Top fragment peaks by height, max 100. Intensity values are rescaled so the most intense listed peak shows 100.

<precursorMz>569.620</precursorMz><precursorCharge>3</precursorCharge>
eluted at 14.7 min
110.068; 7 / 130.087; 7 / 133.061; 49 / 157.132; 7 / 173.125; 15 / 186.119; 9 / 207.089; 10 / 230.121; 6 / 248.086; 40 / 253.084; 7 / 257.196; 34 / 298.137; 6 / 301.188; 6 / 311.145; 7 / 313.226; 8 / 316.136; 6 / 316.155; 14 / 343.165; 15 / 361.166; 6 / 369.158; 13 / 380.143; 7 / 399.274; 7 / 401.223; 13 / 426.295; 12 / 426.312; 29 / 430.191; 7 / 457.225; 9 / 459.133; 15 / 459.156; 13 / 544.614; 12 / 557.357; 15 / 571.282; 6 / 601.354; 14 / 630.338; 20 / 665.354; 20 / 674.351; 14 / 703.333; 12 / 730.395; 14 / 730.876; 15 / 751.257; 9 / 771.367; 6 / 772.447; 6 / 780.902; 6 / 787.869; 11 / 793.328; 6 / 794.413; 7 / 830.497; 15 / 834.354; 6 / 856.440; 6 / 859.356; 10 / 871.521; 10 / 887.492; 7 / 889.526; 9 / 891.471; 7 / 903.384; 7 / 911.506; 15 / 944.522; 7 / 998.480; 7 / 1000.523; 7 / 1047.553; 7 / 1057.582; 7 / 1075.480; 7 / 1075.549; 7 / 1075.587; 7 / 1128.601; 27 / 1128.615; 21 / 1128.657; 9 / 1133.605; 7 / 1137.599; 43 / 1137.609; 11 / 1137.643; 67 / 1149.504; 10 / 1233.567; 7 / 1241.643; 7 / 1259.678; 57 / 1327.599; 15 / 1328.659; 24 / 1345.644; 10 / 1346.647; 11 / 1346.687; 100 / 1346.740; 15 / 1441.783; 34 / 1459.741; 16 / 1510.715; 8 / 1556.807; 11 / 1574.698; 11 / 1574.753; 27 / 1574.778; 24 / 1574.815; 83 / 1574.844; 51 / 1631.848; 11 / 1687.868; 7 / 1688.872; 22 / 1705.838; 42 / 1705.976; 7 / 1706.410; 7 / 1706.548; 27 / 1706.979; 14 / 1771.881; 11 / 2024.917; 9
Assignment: IAKIMKGEADAMSLDGG
Match probability: 99%
Alternative assignments: n/a
Modified residues: none; Monoisotopic mass: 1705.8379 Da; Order not shown by the fragments: I1-K3, K6-E8, A9-D10
Annotation: 1346.687 [b(13)], 1259.678 [b(12)], 133.061 [y(2)], 248.086 [y(3)], 1441.783 [b(14)-H2O], 426.312 [b(4)], 1574.778 [b(15)], 1328.659 [b(13)-H2O], 1128.615 [b(11)], 665.354 [b(13)-NH3 2+], 630.338 [b(12) 2+], 1459.741 [b(14)], 557.357 [b(5)], 343.165 [y(4)-H2O], 316.155 [int SLD], 730.395 [b(14) 2+], 1556.807 [b(15)-H2O], 1631.848 [b(16)], 787.869 [b(15) 2+], 871.521 [b(8)], 313.226 [b(3)], 1241.643 [b(12)-H2O], 1057.582 [b(10)], 430.191 [y(5)-H2O], 157.132 [a(2)], 361.166 [y(4)], 298.137 [int SLD-H2O]

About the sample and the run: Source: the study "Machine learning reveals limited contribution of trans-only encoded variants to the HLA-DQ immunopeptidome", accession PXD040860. The sample was prepared from Homo sapiens. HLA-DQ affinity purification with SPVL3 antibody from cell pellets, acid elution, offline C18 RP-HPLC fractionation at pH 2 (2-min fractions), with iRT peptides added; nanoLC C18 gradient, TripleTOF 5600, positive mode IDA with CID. Sample details: run type: fraction series; strain: IHW09031; material: HLA-homozygous B lymphoblastoid cells; medium: RPMI with 15% fetal bovine serum and sodium pyruvate; extract: HLA-DQ-bound peptides (SPVL3 antibody affinity eluate); fraction: RP-HPLC fraction 20. Enzyme: none (no digestion step). The mass spectrometer used for acquisition was TripleTOF 5600.